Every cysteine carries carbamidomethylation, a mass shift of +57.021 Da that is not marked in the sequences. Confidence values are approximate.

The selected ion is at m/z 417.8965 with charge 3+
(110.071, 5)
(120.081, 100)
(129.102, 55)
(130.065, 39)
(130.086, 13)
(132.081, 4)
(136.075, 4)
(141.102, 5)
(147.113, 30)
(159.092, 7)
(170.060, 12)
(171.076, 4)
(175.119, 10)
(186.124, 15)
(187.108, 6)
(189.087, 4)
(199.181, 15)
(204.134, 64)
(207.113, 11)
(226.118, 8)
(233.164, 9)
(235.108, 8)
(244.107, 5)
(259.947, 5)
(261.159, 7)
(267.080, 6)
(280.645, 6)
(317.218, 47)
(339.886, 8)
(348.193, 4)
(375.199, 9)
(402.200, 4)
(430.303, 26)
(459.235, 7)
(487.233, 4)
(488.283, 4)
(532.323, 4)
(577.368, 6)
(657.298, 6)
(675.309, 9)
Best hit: TDKGWSFLLGK
ID confidence: high
Matched intensity: 75% | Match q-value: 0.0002 | Precursor neutral mass: 1250.668 Da | Order not fixed by the main ion series: T1-G4, W5-S6
Explained peaks: y1 (147.113), y2 (204.134), y3 (317.218), y4 (430.303), y5 (577.368), b4 (402.200), b6 (675.309), y1-H2O (129.102), y1-NH3 (130.086), y2-H2O (186.124), y2-NH3 (187.108), b6-H2O (657.298), a2 (189.087), internal SF-CO (207.113), internal FL-CO (233.164), internal SF (235.108), internal GW (244.107), internal FL (261.159), internal SFL (348.193), internal KGWS (459.235), internal DKGW (487.233), Imm-F (120.081), Imm-W (159.092)

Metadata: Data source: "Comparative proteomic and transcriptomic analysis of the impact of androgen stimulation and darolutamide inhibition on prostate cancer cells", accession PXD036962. The sample was obtained from Homo sapiens. Recorded for this sample: strain: VCaP; material: prostate cancer cell line. The protein sample was treated with trypsin for digestion. Which instrument and fragmentation? Q Exactive Plus and HCD.